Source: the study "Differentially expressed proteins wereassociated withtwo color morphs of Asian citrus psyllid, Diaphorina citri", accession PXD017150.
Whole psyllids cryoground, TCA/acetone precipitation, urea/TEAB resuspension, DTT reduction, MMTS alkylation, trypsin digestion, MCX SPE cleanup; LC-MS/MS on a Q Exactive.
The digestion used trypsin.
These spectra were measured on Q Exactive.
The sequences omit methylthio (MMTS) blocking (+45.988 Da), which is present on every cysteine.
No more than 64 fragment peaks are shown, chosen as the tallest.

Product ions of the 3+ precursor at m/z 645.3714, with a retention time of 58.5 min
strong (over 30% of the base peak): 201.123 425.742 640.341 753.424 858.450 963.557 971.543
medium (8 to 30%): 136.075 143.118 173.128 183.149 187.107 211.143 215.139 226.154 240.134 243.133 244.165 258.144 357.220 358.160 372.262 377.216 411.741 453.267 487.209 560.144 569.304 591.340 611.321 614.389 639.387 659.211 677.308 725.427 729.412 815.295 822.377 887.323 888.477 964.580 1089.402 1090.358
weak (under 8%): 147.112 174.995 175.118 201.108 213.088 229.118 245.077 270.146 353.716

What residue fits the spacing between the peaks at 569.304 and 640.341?
The distance between the peaks is 71.037, which fits the residue mass of alanine (A), 71.037.

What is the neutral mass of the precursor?
1933.092 Da = 3 × (m/z − 1.00728).

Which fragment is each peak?
147.112 y1; 173.128 a2; 183.149 internal LP-CO; 201.123 b2; 211.143 internal LP; 213.088 internal PD; 215.139 internal IE-CO; 226.154 y2-H2O; 229.118 internal DL; 240.134 internal EK-H2O; 243.133 internal IE; 244.165 y2; 245.077 internal ED; 258.144 internal EK; 357.220 b3; 358.160 internal IED; 372.262 y3; 377.216 b7++; 425.742 b8++; 453.267 internal PLIE; 569.304 b5; 591.340 y10++; 614.389 y5; 640.341 b6; 725.427 a7; 729.412 y6; 753.424 b7; 858.450 y7; 963.557 b9; 971.543 y8

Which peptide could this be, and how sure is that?
* SLRPDALPLIEDLEKPK - 0.99

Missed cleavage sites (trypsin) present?
No missed cleavages.

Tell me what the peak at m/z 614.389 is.
That peak, m/z 614.389, is y5: the last 5 residues (LEKPK), charge 1+.

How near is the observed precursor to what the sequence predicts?
The calculated m/z is 645.3701, so the error is +2.0 ppm.

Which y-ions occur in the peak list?
y1, y2, y3, y5, y6, y7, y8 and y10.